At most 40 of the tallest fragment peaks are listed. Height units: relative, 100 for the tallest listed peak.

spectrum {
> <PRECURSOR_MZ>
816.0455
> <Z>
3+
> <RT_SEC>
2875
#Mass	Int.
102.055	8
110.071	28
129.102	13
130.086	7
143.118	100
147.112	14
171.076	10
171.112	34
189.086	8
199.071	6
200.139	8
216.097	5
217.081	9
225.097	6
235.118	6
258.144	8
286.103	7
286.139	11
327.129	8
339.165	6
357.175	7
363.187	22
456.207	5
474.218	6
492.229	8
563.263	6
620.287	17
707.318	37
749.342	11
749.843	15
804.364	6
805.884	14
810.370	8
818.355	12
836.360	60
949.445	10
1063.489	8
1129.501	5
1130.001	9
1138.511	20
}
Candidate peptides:
1. AVDSTLSHPSATSENIESGAESEK: 0.99
Chemical formula: C99H160N28O44
Mass error: +0.1 ppm
Intensity explained: 93%
Cleavages seen: 12 of 23
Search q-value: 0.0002
Species: Brugia malayi
Measured neutral mass: 2445.115 Da
Fragment ions: 143.118 a2, 836.360 y8, 707.318 y7, 171.112 b2, 110.071 immonium H, 363.187 y3, 1138.511 y22(2+), 620.287 y6, 749.843 b15(2+) isotope, 805.884 b16(2+), 147.112 y1, 129.102 y1-H2O, 286.139 b3, 749.342 b15(2+), 949.445 y9, 171.076 int(ST-H2O), 217.081 int(SE), 1130.001 y22-NH3(2+), 189.086 int(ST), 492.229 y4, 102.055 immonium E, 810.370 p-NH3(3+), 258.144 a3, 1063.489 y10, 130.086 y1-NH3, 357.175 int(ENI), 339.165 int(ENI-H2O), 474.218 b5, 199.071 int(SE-H2O), 225.097 int(SH), 235.118 int(HP), 563.263 y5, 1129.501 y22-H2O(2+), 216.097 int(SGA), 456.207 b5-H2O

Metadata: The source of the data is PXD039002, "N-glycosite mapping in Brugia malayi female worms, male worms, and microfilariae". The sample is from Brugia malayi. The sample: material: whole worms; time: adult female; treatment: PNGase F deglycosylation in 18O water; extract: total tryptic peptides (no enrichment). Protein cleavage by trypsin. Mass spectrometer Q Exactive, fragmentation HCD.